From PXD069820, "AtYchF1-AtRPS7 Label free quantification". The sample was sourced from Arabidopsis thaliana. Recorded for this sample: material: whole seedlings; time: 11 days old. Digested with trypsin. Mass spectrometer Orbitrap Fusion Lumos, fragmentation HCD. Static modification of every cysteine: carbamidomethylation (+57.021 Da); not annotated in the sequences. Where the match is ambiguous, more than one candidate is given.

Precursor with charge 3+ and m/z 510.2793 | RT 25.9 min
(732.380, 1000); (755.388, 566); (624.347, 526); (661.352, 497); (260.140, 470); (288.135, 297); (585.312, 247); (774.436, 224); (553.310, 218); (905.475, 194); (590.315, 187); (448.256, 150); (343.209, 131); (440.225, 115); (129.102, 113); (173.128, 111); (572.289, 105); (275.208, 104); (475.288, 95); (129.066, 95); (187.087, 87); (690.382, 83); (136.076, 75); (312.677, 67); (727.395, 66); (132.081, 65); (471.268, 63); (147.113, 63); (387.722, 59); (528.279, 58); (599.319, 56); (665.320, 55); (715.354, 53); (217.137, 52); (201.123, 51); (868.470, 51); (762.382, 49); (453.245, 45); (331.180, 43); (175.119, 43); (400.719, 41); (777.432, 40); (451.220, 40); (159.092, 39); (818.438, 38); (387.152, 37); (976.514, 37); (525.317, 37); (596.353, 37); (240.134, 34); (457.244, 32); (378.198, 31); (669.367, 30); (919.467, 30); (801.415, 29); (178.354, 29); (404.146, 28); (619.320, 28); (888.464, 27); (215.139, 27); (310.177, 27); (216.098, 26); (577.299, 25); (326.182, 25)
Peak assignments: 147.11 [y1], 275.21 [y2], 475.29 [y4], 590.32 [y5], 661.35 [y6], 331.18 [y6++], 774.44 [y7], 387.72 [y7++], 905.48 [y8], 453.25 [y8++], 976.51 [y9], 440.23 [b4], 553.31 [b5], 624.35 [b6], 312.68 [b6++], 755.39 [b7], 378.20 [b7++], 868.47 [b8], 129.10 [y1-H2O], 525.32 [a5], 596.35 [a6], 727.40 [a7], 387.15 [internal-ADAE]
Shortlist:
- DRPAIAMIADAEKK (prob. 99%)
Modifications: none
Calculated monoisotopic mass: 1527.8079 Da
Explained intensity: 46%
Bonds covered: 9 of 13
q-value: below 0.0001
Measured neutral mass: 1527.816 Da
Stretches of unproven order: D1-A4, A11-E12
Probably co-isolated: ISQLEPGFK (2+, m/z 509.78): 201.12 [b2], 448.26 [y4], 577.30 [y5], 690.38 [y6], 818.44 [y7]